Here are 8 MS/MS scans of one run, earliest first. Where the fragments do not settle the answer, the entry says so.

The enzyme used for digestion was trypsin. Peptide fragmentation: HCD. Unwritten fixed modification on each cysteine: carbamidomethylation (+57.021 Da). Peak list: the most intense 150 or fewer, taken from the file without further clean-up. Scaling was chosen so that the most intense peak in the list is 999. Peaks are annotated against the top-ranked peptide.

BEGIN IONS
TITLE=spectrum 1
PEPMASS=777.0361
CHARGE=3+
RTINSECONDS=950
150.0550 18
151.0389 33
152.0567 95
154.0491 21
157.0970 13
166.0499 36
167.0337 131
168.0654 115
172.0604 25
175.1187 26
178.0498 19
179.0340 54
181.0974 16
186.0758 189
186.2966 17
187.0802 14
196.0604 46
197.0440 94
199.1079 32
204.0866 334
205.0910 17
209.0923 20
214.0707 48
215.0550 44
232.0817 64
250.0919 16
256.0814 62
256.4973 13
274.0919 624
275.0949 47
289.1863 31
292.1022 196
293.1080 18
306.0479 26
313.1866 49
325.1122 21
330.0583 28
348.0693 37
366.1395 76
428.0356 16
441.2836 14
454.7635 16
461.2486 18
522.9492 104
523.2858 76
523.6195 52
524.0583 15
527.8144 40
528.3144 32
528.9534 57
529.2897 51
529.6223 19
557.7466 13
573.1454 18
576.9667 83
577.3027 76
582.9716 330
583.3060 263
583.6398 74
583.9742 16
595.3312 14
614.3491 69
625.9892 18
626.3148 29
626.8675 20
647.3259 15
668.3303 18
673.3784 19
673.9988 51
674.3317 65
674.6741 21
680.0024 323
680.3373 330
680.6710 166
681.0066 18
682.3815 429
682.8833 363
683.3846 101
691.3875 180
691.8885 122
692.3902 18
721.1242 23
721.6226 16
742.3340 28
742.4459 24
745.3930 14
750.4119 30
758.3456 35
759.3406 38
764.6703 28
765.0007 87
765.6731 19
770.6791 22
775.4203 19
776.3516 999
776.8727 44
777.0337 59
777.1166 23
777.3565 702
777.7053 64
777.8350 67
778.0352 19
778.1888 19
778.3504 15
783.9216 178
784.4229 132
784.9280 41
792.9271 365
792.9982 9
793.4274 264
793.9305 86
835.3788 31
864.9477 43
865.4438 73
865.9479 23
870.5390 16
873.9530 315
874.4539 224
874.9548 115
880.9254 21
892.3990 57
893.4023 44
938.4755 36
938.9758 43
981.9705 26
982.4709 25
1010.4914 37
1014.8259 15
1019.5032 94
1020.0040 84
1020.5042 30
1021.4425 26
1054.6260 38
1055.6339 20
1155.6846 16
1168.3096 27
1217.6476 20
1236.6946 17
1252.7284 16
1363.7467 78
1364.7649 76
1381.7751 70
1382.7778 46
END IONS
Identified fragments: 289.19 = y3, 614.35 = y6, 742.45 = y7, 870.54 = y8, 1054.63 = y10, 527.81 = y10 2+, 1155.68 = y11, 1252.73 = y12, 626.87 = y12 2+, 209.09 = b2-H2O, 750.41 = b7-H2O, 1217.65 = b12-H2O, 199.11 = a2, 168.07 = HexNAc-2H2O, 186.08 = HexNAc-H2O, 204.09 = HexNAc, 274.09 = NeuAc-H2O, 292.10 = NeuAc, 366.14 = HexHexNAc, 528.95 = Y1 3+, 691.39 = Y0 2+, 792.93 = Y1 2+, 1381.78 = Y0, 777.03 = p 3+, 313.19 = int PSK, 441.28 = int PSKK, 187.08 = HexNAc-H2O iso1, 205.09 = HexNAc iso1, 275.09 = NeuAc-H2O iso1, 293.11 = NeuAc iso1, 528.31 = y10 2+ iso1, 529.29 = Y1 3+ iso1, 529.62 = Y1 3+ iso2, 691.89 = Y0 2+ iso1, 692.39 = Y0 2+ iso2, 793.43 = Y1 2+ iso1, 793.93 = Y1 2+ iso2, 1055.63 = y10 iso1, 1382.78 = Y0 iso1
Candidate: EPTPSKKPVEAAK, carrying O-linked sugar of composition HexNAc1Hex1NeuAc2 (+947.323 Da) at an undetermined site [0.90]
Observed mass: 2328.086 Da

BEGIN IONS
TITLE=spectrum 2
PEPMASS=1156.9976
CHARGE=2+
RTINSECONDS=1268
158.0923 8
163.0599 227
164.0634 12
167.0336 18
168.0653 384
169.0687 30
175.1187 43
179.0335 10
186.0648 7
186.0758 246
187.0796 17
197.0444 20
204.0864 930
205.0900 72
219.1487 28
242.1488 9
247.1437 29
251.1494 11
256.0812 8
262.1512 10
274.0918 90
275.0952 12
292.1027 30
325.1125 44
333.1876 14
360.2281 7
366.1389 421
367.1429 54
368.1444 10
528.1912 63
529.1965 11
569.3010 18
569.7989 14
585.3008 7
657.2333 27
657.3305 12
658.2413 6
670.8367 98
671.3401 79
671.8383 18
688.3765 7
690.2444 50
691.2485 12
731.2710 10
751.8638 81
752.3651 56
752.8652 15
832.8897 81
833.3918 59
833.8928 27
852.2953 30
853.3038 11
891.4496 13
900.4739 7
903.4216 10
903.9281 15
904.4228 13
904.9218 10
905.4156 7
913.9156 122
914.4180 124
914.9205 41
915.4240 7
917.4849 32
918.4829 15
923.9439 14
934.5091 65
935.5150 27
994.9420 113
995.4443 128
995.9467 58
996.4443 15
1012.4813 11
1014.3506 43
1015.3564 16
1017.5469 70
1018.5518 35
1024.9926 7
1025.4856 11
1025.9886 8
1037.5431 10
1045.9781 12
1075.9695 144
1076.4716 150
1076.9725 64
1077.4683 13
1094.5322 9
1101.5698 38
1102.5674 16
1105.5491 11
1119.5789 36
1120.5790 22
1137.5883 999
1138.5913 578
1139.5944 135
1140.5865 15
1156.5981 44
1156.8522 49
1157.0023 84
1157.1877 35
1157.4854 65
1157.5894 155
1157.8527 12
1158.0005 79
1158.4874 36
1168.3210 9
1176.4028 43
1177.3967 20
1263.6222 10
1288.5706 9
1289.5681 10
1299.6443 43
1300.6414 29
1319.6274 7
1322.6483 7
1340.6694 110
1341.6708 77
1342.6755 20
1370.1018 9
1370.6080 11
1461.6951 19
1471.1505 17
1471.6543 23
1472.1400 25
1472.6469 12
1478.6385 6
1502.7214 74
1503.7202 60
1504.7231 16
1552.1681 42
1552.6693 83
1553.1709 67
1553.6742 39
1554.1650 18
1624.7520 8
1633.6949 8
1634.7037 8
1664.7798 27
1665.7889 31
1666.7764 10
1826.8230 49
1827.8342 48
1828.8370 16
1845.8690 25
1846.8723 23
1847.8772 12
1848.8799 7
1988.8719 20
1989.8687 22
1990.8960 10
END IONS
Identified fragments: 175.12 = y1, 333.19 = y3, 247.14 = b2, 219.15 = a2, 168.07 = HexNAc-2H2O, 186.08 = HexNAc-H2O, 204.09 = HexNAc, 366.14 = HexHexNAc, 528.19 = Hex2HexNAc, 569.30 = Y1 2+, 670.84 = Y2 2+, 751.86 = Y3 2+, 832.89 = Y4 2+, 913.92 = Y5 2+, 934.51 = Y0, 1137.59 = Y1, 1340.67 = Y2, 1502.72 = Y3, 1664.78 = Y4, 1826.82 = Y5, 1157.00 = p 2+, 242.15 = int LQ, 169.07 = HexNAc-2H2O iso1, 187.08 = HexNAc-H2O iso1, 205.09 = HexNAc iso1, 367.14 = HexHexNAc iso1, 368.14 = HexHexNAc iso2, 529.20 = Hex2HexNAc iso1, 569.80 = Y1 2+ iso1, 671.34 = Y2 2+ iso1, 671.84 = Y2 2+ iso2, 752.37 = Y3 2+ iso1, 752.87 = Y3 2+ iso2, 833.39 = Y4 2+ iso1, 833.89 = Y4 2+ iso2, 914.42 = Y5 2+ iso1, 914.92 = Y5 2+ iso2, 915.42 = Y5 2+ iso3, 935.52 = Y0 iso1, 1138.59 = Y1 iso1, 1139.59 = Y1 iso2, 1341.67 = Y2 iso1, 1342.68 = Y2 iso2, 1503.72 = Y3 iso1, 1504.72 = Y3 iso2, 1665.79 = Y4 iso1, 1827.83 = Y5 iso1, 1828.84 = Y5 iso2
Candidate: FVLQNASR carrying about 1378 Da of N-glycan of unsettled composition [0.90]
Observed mass: 2311.981 Da

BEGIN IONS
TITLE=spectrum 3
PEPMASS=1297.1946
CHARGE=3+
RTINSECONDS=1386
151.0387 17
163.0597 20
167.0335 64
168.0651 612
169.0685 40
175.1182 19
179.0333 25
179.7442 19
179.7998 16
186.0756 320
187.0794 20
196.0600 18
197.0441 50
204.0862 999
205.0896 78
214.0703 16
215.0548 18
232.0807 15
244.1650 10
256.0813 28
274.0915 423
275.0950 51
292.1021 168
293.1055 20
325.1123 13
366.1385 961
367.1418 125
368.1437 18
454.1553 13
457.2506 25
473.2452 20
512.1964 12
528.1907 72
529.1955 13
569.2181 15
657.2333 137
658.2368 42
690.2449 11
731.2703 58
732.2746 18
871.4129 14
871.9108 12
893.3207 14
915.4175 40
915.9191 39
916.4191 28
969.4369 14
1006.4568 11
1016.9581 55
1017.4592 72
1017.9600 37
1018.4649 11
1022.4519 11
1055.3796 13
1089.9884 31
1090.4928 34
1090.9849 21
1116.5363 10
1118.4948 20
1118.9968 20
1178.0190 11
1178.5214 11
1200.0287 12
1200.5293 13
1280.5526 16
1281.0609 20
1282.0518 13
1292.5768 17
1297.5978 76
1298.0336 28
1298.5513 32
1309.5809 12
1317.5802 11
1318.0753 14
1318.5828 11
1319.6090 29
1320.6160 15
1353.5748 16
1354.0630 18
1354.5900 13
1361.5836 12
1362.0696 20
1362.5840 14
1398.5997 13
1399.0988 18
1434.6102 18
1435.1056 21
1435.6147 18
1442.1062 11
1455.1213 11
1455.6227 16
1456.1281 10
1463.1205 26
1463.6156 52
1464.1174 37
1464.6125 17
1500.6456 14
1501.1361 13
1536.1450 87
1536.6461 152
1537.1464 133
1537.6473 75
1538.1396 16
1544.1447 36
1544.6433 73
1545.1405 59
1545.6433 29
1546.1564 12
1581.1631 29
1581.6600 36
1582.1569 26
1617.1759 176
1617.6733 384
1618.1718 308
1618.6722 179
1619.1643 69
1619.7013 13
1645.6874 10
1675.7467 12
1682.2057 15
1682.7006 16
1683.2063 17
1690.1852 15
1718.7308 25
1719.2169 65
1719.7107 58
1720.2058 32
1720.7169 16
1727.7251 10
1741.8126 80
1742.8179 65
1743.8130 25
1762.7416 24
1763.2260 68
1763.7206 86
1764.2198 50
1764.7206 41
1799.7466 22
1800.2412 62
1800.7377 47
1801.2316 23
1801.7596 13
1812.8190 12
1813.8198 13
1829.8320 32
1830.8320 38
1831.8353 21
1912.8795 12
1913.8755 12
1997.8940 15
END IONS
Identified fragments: none made
Candidate: no peptide assigned
Observed mass: 3888.562 Da

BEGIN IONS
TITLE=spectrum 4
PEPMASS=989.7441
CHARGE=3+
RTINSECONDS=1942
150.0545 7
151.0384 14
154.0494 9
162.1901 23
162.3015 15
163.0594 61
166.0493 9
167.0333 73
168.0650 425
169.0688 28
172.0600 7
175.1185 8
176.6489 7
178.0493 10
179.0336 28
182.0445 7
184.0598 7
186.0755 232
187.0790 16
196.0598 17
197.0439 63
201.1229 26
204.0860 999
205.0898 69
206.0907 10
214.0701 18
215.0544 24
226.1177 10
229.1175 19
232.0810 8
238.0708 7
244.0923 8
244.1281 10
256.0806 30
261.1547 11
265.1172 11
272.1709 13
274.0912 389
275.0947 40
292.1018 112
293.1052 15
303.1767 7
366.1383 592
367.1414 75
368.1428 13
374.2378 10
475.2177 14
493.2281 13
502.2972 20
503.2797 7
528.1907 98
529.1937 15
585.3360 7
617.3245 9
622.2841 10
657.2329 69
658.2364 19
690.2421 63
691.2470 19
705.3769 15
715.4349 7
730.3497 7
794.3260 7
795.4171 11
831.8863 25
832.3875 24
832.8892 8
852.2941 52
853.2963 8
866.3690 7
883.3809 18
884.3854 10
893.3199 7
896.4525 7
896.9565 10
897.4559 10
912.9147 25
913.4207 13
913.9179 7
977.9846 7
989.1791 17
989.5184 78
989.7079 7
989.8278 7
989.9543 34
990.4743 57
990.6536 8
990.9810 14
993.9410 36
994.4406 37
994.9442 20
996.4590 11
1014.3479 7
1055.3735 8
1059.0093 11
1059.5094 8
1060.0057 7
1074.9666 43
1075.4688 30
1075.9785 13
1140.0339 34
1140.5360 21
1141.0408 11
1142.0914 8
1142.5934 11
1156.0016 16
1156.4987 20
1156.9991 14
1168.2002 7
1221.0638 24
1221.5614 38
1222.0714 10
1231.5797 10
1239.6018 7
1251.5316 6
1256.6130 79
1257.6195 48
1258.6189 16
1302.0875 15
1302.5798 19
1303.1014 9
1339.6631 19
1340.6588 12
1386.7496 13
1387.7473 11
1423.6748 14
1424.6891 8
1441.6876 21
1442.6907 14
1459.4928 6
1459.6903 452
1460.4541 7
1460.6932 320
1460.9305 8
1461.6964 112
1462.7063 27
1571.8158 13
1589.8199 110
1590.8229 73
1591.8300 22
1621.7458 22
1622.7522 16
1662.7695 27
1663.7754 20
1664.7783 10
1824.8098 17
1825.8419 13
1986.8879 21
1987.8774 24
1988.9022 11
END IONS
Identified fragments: 261.15 = y2, 374.24 = y3, 502.30 = y5, 229.12 = b2, 493.23 = b4, 883.38 = b8, 996.46 = b9, 475.22 = b4-H2O, 622.28 = b5-H2O, 201.12 = a2, 168.07 = HexNAc-2H2O, 186.08 = HexNAc-H2O, 204.09 = HexNAc, 274.09 = NeuAc-H2O, 292.10 = NeuAc, 366.14 = HexHexNAc, 528.19 = Hex2HexNAc, 657.23 = HexHexNAcNeuAc, 831.89 = Y2 2+, 912.91 = Y3 2+, 993.94 = Y4 2+, 1074.97 = Y5 2+, 1256.61 = Y0, 1459.69 = Y1, 1662.77 = Y2, 1824.81 = Y3, 1986.89 = Y4, 244.09 = int DGA, 265.12 = int YT, 169.07 = HexNAc-2H2O iso1, 187.08 = HexNAc-H2O iso1, 205.09 = HexNAc iso1, 206.09 = HexNAc iso2, 275.09 = NeuAc-H2O iso1, 293.11 = NeuAc iso1, 367.14 = HexHexNAc iso1, 368.14 = HexHexNAc iso2, 529.19 = Hex2HexNAc iso1, 658.24 = HexHexNAcNeuAc iso1, 832.39 = Y2 2+ iso1, 832.89 = Y2 2+ iso2, 884.39 = b8 iso1, 913.42 = Y3 2+ iso1, 913.92 = Y3 2+ iso2, 994.44 = Y4 2+ iso1, 994.94 = Y4 2+ iso2, 1075.47 = Y5 2+ iso1, 1075.98 = Y5 2+ iso2, 1257.62 = Y0 iso1, 1258.62 = Y0 iso2, 1460.69 = Y1 iso1, 1461.70 = Y1 iso2, 1462.71 = Y1 iso3, 1663.78 = Y2 iso1, 1664.78 = Y2 iso2, 1987.88 = Y4 iso1
Candidate: DIYTFDGALN(+1710.60)K [0.90]
Theoretical neutral mass: 2966.2061 Da; Error: +1.5 ppm; Observed mass: 2966.210 Da; Order taken from the database: D1-I2, Y3-T4, F5-D6, G7-A8, N10-K11

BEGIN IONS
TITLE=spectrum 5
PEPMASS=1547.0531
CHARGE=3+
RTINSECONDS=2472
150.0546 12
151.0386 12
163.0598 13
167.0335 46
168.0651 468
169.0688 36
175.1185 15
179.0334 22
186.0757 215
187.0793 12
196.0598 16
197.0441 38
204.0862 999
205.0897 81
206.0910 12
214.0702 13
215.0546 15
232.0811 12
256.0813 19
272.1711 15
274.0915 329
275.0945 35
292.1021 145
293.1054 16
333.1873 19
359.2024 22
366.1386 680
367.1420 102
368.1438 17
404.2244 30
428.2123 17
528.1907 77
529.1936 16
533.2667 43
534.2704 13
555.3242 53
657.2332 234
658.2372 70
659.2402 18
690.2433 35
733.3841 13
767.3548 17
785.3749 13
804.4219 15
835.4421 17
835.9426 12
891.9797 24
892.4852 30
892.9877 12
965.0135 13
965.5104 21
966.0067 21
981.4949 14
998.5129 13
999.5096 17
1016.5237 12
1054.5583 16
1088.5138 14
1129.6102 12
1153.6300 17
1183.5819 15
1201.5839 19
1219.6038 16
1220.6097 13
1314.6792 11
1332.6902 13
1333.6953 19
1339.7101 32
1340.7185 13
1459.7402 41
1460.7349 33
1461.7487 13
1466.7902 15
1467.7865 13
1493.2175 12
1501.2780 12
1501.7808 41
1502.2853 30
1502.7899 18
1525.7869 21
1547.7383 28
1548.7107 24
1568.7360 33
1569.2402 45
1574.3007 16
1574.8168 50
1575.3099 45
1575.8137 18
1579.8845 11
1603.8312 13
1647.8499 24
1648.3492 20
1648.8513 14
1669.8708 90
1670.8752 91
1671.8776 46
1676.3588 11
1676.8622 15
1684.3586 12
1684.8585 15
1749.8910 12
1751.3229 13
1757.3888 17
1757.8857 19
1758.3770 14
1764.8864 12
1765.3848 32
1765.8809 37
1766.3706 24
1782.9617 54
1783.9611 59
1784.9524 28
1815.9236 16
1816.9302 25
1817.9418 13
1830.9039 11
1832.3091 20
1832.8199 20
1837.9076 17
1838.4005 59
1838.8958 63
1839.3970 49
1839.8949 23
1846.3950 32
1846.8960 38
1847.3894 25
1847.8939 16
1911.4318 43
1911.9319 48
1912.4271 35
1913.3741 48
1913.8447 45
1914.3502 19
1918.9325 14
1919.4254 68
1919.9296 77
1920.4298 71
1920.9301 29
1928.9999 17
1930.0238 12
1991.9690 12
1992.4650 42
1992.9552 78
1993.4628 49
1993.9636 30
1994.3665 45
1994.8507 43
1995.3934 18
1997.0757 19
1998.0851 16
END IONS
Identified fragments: none made
Candidate: unidentified
Observed mass: 4638.137 Da

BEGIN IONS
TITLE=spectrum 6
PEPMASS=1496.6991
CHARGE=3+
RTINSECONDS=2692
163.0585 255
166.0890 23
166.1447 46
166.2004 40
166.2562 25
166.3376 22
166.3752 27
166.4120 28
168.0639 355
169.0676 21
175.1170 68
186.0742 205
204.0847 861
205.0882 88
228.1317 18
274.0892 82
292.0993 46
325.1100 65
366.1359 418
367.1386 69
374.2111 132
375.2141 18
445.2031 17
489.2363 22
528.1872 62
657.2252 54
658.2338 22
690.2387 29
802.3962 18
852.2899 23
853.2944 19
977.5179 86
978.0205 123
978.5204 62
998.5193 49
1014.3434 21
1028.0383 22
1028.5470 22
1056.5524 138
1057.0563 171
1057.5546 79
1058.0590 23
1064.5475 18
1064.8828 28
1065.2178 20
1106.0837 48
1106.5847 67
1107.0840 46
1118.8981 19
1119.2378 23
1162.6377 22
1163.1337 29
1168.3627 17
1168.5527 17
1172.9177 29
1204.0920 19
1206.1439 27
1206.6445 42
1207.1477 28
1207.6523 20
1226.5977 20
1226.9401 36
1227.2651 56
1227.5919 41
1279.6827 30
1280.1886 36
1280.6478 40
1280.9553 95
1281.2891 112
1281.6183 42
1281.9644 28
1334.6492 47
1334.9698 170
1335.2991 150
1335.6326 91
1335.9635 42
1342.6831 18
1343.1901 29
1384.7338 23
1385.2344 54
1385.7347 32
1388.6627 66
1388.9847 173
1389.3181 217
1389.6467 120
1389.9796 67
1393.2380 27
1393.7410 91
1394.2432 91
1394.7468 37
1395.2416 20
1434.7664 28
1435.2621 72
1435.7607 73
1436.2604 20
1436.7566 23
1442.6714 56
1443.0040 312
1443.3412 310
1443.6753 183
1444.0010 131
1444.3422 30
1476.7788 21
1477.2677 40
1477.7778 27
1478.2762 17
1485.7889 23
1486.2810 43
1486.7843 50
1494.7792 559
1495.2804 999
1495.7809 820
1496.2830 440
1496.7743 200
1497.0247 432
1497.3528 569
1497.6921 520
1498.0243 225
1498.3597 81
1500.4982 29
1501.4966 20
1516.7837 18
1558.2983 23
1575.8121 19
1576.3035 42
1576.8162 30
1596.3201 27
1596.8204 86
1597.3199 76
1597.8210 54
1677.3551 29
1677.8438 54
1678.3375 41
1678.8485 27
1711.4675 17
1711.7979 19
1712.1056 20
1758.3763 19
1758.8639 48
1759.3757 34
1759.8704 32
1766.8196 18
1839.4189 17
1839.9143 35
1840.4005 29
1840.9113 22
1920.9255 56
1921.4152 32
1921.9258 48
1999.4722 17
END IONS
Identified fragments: 175.12 = y1, 374.21 = y3, 489.24 = y4, 802.40 = y7, 998.52 = y9, 977.52 = y18 2+, 1028.04 = y19 2+, 1056.55 = y20 2+, 1106.08 = y21 2+, 1162.64 = y22 2+, 1206.14 = y23 2+, 1279.68 = y24 2+, 228.13 = b2, 445.20 = b4-NH3, 168.06 = HexNAc-2H2O, 186.07 = HexNAc-H2O, 204.08 = HexNAc, 366.14 = HexHexNAc, 528.19 = Hex2HexNAc, 1064.55 = Y2 3+, 1226.60 = Y5 3+, 1393.24 = Y0 2+, 1494.78 = Y1 2+, 1596.32 = Y2 2+, 1677.36 = Y3 2+, 1758.38 = Y4 2+, 169.07 = HexNAc-2H2O iso1, 205.09 = HexNAc iso1, 367.14 = HexHexNAc iso1, 375.21 = y3 iso1, 978.02 = y18 2+ iso1, 978.52 = y18 2+ iso2, 1028.55 = y19 2+ iso1, 1057.06 = y20 2+ iso1, 1057.55 = y20 2+ iso2, 1058.06 = y20 2+ iso3, 1064.88 = Y2 3+ iso1, 1065.22 = Y2 3+ iso2, 1106.58 = y21 2+ iso1, 1107.08 = y21 2+ iso2, 1163.13 = y22 2+ iso1, 1206.64 = y23 2+ iso1, 1207.15 = y23 2+ iso2, 1207.65 = y23 2+ iso3, 1226.94 = Y5 3+ iso1, 1227.27 = Y5 3+ iso2, 1227.59 = Y5 3+ iso3, 1280.19 = y24 2+ iso1, 1495.28 = Y1 2+ iso1, 1495.78 = Y1 2+ iso2, 1496.28 = Y1 2+ iso3, 1596.82 = Y2 2+ iso1, 1597.32 = Y2 2+ iso2, 1597.82 = Y2 2+ iso3, 1677.84 = Y3 2+ iso1, 1678.34 = Y3 2+ iso2, 1678.85 = Y3 2+ iso3, 1758.86 = Y4 2+ iso1, 1759.38 = Y4 2+ iso2, 1759.87 = Y4 2+ iso3
Candidate: LNFSLVGTPLSAFGNLRPVLAEDAQR plus an N-glycan near 1703 Da; its composition is open [0.90]
Observed mass: 4487.075 Da

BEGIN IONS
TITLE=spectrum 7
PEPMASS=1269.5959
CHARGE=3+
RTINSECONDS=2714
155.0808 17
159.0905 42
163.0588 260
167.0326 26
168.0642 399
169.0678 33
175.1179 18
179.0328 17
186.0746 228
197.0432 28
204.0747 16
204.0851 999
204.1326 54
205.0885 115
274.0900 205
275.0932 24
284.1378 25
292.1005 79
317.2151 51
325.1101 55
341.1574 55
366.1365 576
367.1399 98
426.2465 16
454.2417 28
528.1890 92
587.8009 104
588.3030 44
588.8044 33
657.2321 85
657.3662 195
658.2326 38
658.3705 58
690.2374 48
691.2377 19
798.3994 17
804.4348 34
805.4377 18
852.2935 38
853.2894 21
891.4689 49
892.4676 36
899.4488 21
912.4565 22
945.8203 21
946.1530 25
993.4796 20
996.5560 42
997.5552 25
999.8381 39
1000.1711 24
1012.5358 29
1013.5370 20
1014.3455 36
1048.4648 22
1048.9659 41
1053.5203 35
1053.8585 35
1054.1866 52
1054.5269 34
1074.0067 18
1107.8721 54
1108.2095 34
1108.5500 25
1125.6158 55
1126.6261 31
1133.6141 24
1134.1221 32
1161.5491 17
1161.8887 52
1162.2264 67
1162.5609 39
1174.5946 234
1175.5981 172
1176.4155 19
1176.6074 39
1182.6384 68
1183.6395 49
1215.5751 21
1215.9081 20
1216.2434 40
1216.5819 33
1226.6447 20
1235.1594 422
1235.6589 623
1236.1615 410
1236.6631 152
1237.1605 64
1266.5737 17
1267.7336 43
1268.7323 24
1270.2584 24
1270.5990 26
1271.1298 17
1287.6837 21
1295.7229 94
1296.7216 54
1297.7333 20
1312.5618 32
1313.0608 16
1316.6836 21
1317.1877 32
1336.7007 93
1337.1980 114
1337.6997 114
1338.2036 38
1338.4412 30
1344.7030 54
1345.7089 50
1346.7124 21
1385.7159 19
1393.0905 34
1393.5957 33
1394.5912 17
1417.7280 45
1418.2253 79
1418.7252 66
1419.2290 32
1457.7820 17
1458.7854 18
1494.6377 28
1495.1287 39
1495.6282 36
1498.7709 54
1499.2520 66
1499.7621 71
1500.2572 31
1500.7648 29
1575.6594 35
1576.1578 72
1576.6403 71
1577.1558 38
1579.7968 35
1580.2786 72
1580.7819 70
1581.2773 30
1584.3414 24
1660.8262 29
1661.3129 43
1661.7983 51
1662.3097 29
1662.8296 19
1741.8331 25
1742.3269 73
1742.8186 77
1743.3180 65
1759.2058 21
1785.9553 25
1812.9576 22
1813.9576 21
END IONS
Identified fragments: 204.13 = y2, 317.22 = y3, 657.37 = y6, 804.43 = y7, 891.47 = y8, 1174.59 = y10, 587.80 = y10 2+, 1287.68 = y11, 1344.70 = y12, 1457.78 = y13, 168.06 = HexNAc-2H2O, 186.07 = HexNAc-H2O, 204.09 = HexNAc, 366.14 = HexHexNAc, 528.19 = Hex2HexNAc, 1053.52 = Y5 3+, 1133.61 = Y0 2+, 1235.16 = Y1 2+, 1336.70 = Y2 2+, 1417.73 = Y3 2+, 155.08 = int PG, 284.14 = int PW, 341.16 = int PGW, 454.24 = int GLPW, 159.09 = Imm-W, 169.07 = HexNAc-2H2O iso1, 205.09 = HexNAc iso1, 367.14 = HexHexNAc iso1, 588.30 = y10 2+ iso1, 588.80 = y10 2+ iso2, 658.37 = y6 iso1, 805.44 = y7 iso1, 892.47 = y8 iso1, 1053.86 = Y5 3+ iso1, 1054.19 = Y5 3+ iso2, 1054.53 = Y5 3+ iso3, 1134.12 = Y0 2+ iso1, 1175.60 = y10 iso1, 1176.61 = y10 iso2, 1235.66 = Y1 2+ iso1, 1236.16 = Y1 2+ iso2, 1236.66 = Y1 2+ iso3, 1337.20 = Y2 2+ iso1, 1337.70 = Y2 2+ iso2, 1338.20 = Y2 2+ iso3, 1345.71 = y12 iso1, 1346.71 = y12 iso2, 1418.23 = Y3 2+ iso1, 1418.73 = Y3 2+ iso2, 1419.23 = Y3 2+ iso3, 1458.79 = y13 iso1
Candidate: RNPNITLIGLPWSFPGWLGK carrying about 1541 Da of N-glycan of unsettled composition [0.90]
Observed mass: 3805.766 Da

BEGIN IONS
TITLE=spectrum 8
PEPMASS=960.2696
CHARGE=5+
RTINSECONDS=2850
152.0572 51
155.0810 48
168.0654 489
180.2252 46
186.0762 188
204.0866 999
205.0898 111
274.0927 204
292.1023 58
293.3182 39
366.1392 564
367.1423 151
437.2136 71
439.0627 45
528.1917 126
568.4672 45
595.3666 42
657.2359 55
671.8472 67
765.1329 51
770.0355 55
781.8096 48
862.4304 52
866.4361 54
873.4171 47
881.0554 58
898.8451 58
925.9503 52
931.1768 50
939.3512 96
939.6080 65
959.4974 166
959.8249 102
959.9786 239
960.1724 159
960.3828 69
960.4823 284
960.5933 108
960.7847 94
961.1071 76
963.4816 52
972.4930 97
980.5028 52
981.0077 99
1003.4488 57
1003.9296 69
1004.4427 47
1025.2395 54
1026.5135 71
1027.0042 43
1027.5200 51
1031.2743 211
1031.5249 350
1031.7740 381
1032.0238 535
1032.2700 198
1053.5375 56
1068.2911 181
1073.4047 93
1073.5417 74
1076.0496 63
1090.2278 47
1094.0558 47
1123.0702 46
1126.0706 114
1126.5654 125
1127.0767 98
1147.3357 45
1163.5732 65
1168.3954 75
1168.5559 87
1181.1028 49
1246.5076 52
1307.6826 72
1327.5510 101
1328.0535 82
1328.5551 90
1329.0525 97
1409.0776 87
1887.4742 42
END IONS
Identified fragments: none made
Candidate: unassigned
Observed mass: 4796.312 Da